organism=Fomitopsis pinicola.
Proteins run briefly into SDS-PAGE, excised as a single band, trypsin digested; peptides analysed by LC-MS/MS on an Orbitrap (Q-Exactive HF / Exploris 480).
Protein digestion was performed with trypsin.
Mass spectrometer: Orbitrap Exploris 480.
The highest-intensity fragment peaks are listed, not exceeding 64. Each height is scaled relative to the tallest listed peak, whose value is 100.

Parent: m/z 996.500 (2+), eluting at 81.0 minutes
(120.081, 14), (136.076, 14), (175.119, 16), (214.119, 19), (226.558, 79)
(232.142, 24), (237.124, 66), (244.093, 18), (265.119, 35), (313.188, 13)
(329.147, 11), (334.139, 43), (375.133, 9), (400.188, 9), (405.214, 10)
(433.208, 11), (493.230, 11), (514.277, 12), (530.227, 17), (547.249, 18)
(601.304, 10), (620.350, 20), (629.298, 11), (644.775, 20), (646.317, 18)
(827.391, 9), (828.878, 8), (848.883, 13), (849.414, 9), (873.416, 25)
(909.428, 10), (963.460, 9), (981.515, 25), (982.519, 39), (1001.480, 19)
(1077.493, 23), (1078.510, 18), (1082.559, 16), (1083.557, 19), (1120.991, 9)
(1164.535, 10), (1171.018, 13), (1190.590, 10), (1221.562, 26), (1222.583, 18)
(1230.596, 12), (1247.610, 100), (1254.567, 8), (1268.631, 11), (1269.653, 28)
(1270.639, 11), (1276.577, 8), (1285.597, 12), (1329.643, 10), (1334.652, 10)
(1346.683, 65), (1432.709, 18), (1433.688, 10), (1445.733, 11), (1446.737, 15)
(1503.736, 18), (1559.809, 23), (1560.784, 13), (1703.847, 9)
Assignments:
120.081: imm(F)
175.119: y1
232.142: y2
313.188: int. VNV
329.147: int. DVN
334.139: b3
405.214: a4
433.208: b4
530.227: b5-NH3
547.249: b5
620.350: y5
629.298: b6-NH3
646.317: b6
849.414: y7
963.460: y8
1077.493: y9
1190.590: y10
1230.596: y11-NH3
1247.610: y11
1329.643: y12-NH3
1346.683: y12
1445.733: y13
1446.737: y13 isotope
1559.809: y14
Top hit: FADVNVVGLNNNDFQIGR (confidence 99%)
Mods: none
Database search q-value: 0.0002
Probably mixed in: ENMLAYWTPEVANQPAR, charge 2, m/z 995.48; its peaks: b2 244.093, b3 375.133, y9 981.515, y10 1082.559, y11 1268.631